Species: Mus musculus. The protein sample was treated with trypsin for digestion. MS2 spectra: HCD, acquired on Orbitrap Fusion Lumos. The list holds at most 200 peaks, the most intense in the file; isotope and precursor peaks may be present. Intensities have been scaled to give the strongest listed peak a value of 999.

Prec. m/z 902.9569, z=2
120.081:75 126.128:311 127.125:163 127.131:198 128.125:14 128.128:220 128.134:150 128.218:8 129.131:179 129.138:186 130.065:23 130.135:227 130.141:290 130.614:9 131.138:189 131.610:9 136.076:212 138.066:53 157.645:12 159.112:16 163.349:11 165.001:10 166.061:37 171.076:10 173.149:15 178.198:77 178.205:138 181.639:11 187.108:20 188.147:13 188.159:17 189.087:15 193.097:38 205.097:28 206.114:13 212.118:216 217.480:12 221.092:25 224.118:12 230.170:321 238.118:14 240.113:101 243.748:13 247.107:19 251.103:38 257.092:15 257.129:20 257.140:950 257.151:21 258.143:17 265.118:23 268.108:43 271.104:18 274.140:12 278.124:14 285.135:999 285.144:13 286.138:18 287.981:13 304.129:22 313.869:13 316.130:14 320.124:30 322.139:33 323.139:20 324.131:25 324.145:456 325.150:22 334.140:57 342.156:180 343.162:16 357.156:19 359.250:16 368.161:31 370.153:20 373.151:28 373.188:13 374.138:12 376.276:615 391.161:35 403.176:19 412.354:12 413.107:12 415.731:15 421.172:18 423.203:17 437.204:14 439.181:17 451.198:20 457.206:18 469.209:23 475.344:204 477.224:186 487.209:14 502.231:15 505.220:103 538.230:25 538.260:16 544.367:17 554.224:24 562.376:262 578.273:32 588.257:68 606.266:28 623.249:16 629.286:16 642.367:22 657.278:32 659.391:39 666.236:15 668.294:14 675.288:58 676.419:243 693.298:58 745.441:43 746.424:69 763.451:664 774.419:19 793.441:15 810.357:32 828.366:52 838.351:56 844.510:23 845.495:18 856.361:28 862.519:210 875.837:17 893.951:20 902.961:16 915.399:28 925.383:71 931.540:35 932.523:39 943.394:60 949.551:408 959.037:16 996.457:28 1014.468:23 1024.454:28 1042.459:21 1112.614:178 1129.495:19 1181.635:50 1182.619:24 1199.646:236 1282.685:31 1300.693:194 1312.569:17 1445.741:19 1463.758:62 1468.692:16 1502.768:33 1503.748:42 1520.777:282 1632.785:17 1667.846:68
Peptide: HFGYTSYSVSNSVK(tmt)
Chance of being right: 99%
Mods: a TMT 6/10/11-plex tag on K14; Formula: C79[13C]4H122N19[15N]O25; Intensity explained: 86%; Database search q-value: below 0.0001; Order not fixed by the main ion series: none
Marked peaks: 376.276 y1 | 475.344 y2 | 562.376 y3 | 676.419 y4 | 763.451 y5 | 862.519 y6 | 949.551 y7 | 1112.614 y8 | 1199.646 y9 | 1300.693 y10 | 1463.758 y11 | 1520.777 y12 | 1667.846 y13 | 285.135 b2 | 342.156 b3 | 505.220 b4 | 606.266 b5 | 693.298 b6 | 856.361 b7 | 943.394 b8 | 1042.459 b9 | 1129.495 b10 | 359.250 y1-NH3 | 544.367 y3-H2O | 659.391 y4-NH3 | 745.441 y5-H2O | 746.424 y5-NH3 | 844.510 y6-H2O | 845.495 y6-NH3 | 931.540 y7-H2O | 932.523 y7-NH3 | 1181.635 y9-H2O | 1182.619 y9-NH3 | 1282.685 y10-H2O | 1445.741 y11-H2O | 1502.768 y12-H2O | 1503.748 y12-NH3 | 324.145 b3-H2O | 487.209 b4-H2O | 588.257 b5-H2O | 675.288 b6-H2O | 838.351 b7-H2O | 925.383 b8-H2O | 1024.454 b9-H2O | 1312.569 b12-H2O | 657.278 b12-NH3²⁺ | 257.140 a2 | 477.224 a4 | 578.273 a5 | 828.366 a7 | 915.399 a8 | 1014.468 a9 | 893.951 parent-H2O²⁺ | 902.961 parent²⁺ | 159.112 internal SV-CO | 171.076 internal TS-H2O | 187.108 internal SV | 189.087 internal TS | 193.097 internal GY-CO | 205.097 internal FG | 221.092 internal GY | 247.107 internal YT-H2O | 251.103 internal SY | 265.118 internal YT | 274.140 internal SVS | 304.129 internal GYT-H2O | 322.139 internal GYT | 368.161 internal FGY | 437.204 internal SYSV | 439.181 internal TSYS | 469.209 internal FGYT | 120.081 immonium F | 136.076 immonium Y | 230.170 intact tag | 126.128 tag reporter | 127.125 tag reporter | 127.131 tag reporter | 128.125 tag reporter | 128.128 tag reporter | 128.134 tag reporter | 129.131 tag reporter | 129.138 tag reporter | 130.135 tag reporter | 130.141 tag reporter | 131.138 tag reporter | 258.143 a2 iso1 | 286.138 b2 iso1 | 325.150 b3-H2O iso1 | 343.162 b3 iso1